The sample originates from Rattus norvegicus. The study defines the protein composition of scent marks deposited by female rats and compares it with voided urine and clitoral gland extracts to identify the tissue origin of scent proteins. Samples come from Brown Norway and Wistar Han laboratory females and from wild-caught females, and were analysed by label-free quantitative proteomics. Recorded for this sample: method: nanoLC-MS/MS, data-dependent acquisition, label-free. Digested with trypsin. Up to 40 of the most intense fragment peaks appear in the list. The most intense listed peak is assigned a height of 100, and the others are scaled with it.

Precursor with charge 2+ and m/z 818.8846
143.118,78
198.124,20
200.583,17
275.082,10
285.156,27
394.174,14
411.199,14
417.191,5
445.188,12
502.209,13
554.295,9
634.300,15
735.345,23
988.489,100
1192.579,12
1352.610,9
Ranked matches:
* [Carbamidomethyl]-INC[Carbamidomethyl]GFPGVTAQQC[Carbamidomethyl]K: 40%
* another sequence or form: 60%
Neutral mass: 1635.755 Da
Interpreted peaks:
988.489	y9
143.118	a1
285.156	b2
735.345	y6
634.300	y5
502.209	b4
445.188	b3
1192.579	y11
275.082	internal NC[Carbamidomethyl]
554.295	internal PGVTAQ
1352.610	y12
417.191	a3